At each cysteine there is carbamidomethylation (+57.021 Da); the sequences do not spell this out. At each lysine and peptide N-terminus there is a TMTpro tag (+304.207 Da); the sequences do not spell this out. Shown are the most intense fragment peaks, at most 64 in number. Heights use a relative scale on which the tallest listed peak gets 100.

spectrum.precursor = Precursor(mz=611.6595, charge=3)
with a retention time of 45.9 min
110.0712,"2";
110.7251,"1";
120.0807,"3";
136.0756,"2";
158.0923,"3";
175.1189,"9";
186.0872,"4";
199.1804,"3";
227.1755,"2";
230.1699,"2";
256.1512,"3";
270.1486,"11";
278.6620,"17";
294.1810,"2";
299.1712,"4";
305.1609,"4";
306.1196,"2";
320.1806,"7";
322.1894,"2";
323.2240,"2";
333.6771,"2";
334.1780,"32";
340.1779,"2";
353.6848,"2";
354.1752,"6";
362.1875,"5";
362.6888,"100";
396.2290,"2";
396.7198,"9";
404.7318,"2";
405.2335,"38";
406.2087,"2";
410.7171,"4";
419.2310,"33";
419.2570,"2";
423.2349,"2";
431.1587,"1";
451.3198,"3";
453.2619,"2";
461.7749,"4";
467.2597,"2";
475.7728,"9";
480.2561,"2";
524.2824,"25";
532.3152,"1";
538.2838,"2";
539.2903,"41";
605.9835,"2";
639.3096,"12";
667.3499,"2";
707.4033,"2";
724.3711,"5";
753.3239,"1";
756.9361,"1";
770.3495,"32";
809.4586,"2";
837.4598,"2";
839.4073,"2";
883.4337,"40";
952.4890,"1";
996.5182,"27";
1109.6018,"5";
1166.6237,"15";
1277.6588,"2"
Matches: {"N[Ammonia-loss]HQGLLLMDTTFR": "weak", "NHQ[Ammonia-loss]GLLLMDTTFR": "very weak"}
The fragments leave the site open.
Peaks accounted for (top candidate):
m/z 175.1189: y1
m/z 322.1894: y2
m/z 423.2349: y3
m/z 524.2824: y4
m/z 639.3096: y5
m/z 770.3495: y6
m/z 883.4337: y7
m/z 996.5182: y8
m/z 1109.6018: y9
m/z 1166.6237: y10
m/z 539.2903: b2
m/z 270.1486: b2²⁺
m/z 667.3499: b3
m/z 334.1780: b3²⁺
m/z 724.3711: b4
m/z 362.6888: b4²⁺
m/z 837.4598: b5
m/z 419.2310: b5²⁺
m/z 475.7728: b6²⁺
m/z 532.3152: b7²⁺
m/z 158.0923: y1-NH3
m/z 305.1609: y2-NH3
m/z 406.2087: y3-NH3
m/z 753.3239: y6-NH3
m/z 1277.6588: y11-NH3
m/z 353.6848: b4-H2O²⁺
m/z 354.1752: b4-NH3²⁺
m/z 410.7171: b5-NH3²⁺
m/z 467.2597: b6-NH3²⁺
m/z 809.4586: a5
m/z 605.9835: prec-NH3³⁺
m/z 186.0872: QG internal
m/z 199.1804: LL-CO internal
m/z 227.1755: LL internal
m/z 299.1712: QGL internal
m/z 110.0712: imm(H)
m/z 120.0807: imm(F)

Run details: The sample analysed here came from Mus musculus. Sample conditions: extract: streptavidin-enriched biotinylated proteins; fraction: fraction 6. The digest was prepared with trypsin. Fragmentation used: HCD.